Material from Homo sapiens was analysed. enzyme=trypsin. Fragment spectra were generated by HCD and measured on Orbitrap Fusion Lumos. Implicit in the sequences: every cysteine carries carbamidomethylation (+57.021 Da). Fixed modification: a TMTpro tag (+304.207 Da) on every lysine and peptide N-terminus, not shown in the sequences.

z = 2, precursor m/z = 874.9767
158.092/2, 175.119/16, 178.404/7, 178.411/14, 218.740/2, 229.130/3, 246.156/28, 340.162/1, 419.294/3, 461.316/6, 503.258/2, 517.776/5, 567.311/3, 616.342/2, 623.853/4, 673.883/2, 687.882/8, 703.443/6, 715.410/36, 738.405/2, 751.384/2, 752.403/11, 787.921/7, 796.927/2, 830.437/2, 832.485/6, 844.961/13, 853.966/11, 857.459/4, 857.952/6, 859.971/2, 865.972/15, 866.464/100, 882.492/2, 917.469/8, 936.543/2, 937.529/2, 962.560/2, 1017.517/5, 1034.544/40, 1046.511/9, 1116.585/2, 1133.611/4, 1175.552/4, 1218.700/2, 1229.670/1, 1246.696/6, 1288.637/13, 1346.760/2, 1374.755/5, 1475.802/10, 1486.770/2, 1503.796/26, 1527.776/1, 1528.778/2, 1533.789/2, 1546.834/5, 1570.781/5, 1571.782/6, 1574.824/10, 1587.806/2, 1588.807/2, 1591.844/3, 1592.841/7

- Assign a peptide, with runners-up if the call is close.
  RLEESDVLQEAR
Est. probability: 0.99

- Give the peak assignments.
  y(1)-NH3+ 158.092, y(1)+ 175.119, y(2)-NH3+ 229.130, y(2)+ 246.156, b(1)+ 461.316, y(4)+ 503.258, b(6)++ 517.776, b(7)++ 567.311, y(5)+ 616.342, b(8)++ 623.853, b(9)++ 687.882, b(3)+ 703.443, y(6)+ 715.410, b(10)++ 752.403, b(11)++ 787.921, y(7)+ 830.437, b(4)+ 832.485, p-H2O++ 865.972, p-NH3++ 866.464, y(8)+ 917.469, b(6)-NH3+ 1017.517, b(6)+ 1034.544, y(9)+ 1046.511, b(7)-NH3+ 1116.585, b(7)+ 1133.611, y(10)+ 1175.552, a(8)+ 1218.700, b(8)-NH3+ 1229.670, b(8)+ 1246.696, y(11)+ 1288.637, a(9)+ 1346.760, b(9)+ 1374.755, a(10)+ 1475.802, b(10)-NH3+ 1486.770, b(10)+ 1503.796, a(11)+ 1546.834, b(11)+ 1574.824